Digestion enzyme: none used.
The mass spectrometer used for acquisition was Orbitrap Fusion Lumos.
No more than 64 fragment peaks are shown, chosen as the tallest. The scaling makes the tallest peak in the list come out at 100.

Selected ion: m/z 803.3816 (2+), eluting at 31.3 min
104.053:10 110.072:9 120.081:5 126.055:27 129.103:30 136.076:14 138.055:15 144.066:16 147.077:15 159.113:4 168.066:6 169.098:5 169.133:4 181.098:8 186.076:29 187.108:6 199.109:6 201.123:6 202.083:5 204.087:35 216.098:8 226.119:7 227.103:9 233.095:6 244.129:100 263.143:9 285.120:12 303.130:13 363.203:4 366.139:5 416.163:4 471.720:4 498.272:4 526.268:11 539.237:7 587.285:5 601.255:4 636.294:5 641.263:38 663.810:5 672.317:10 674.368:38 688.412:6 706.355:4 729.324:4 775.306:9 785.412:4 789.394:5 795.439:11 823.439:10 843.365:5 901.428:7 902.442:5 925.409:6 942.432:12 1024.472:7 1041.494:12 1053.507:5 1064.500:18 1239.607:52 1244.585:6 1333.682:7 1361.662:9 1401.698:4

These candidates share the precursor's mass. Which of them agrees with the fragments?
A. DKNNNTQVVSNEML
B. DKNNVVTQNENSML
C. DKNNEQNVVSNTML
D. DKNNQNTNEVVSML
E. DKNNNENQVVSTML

Answer: C (DKNNEQNVVSNTML). b and y ions matched to peaks: 3 for A, 3 for B, 9 for C, 3 for D and 3 for E.

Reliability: very high
Fragment ions:
| m/z | ion |
|---|---|
| 104.053 | imm. M |
| 226.119 | b2-H2O |
| 227.103 | b2-NH3 |
| 244.129 | b2 |
| 263.143 | y2 |
| 285.120 | internal-SNT-H2O |
| 303.130 | internal-SNT |
| 471.720 | b8^2 |
| 601.255 | b5 |
| 663.810 | b12-NH3^2 |
| 672.317 | b12^2 |
| 729.324 | b6 |
| 843.365 | b7 |
| 925.409 | b8-NH3 |
| 942.432 | b8 |
| 1024.472 | b9-NH3 |
| 1041.494 | b9 |